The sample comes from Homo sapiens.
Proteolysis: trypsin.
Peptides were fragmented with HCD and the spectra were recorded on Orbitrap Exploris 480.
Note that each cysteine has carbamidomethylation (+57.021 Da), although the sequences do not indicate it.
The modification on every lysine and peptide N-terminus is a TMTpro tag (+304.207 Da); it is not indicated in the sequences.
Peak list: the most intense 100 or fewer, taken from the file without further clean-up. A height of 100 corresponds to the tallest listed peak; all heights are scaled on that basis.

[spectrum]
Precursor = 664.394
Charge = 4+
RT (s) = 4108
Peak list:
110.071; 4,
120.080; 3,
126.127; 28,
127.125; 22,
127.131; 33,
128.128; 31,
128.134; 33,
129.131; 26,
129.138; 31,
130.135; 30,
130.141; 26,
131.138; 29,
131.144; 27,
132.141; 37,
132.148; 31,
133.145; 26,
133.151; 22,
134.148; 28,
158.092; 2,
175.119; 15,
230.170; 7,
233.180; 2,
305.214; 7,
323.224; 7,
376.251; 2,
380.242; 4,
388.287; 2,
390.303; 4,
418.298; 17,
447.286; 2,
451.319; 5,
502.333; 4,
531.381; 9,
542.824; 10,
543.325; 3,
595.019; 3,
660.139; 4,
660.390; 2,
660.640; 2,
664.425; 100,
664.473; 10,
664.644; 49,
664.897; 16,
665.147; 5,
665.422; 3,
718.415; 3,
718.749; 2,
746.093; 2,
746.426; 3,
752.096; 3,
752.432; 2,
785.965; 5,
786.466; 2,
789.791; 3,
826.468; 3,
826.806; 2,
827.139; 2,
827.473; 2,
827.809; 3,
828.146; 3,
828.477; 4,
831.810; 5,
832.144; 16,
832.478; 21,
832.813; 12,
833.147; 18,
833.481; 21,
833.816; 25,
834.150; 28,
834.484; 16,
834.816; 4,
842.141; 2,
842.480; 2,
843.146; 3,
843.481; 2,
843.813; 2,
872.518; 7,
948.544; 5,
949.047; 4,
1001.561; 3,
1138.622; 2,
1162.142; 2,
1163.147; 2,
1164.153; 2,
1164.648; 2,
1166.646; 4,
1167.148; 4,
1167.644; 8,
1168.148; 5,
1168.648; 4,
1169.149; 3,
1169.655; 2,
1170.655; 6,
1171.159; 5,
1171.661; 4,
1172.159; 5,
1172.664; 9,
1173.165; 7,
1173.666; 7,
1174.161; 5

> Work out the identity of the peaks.
y1 +R: 175.119
y4 +TLL: 502.333
y8: 872.518
y9 +E: 1001.561
y10 +H: 1138.622
y11^2 +K: 785.965
y14^2 +PLD: 948.544
b1 +A: 376.251
b2 +A: 447.286
b5^2 +VGR: 380.242
b8^2 +PLD: 542.824
b11^3 +KHE: 595.019
b15^3: 718.415
b16^3 +T: 752.096
b17^3 +L: 789.791
y1-NH3: 158.092
parent-NH3^4: 660.139
immonium H: 110.071
cleaved tag: 305.214
tag reporter: 126.127
tag reporter: 127.125
tag reporter: 127.131
tag reporter: 128.128
tag reporter: 128.134
tag reporter: 129.131
tag reporter: 129.138
tag reporter: 130.135
tag reporter: 130.141
tag reporter: 131.138
tag reporter: 131.144
tag reporter: 132.141
tag reporter: 132.148
tag reporter: 133.145
tag reporter: 133.151
tag reporter: 134.148
b8^2+i: 543.325
parent-NH3^4+i: 660.390
parent-NH3^4+2i: 660.640
b15^3+i: 718.749
b16^3+i: 752.432
y11^2+i: 786.466
y14^2+i: 949.047

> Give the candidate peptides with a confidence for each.
AAVGRPLDKHEGALETLLR
Reliability: very high

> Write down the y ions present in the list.
y1, y4, y8, y9, y10, y11 and y14.

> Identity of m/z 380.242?
mz=380.242; ion=b5^2; description=the first 5 residues (AAVGR), charge 2+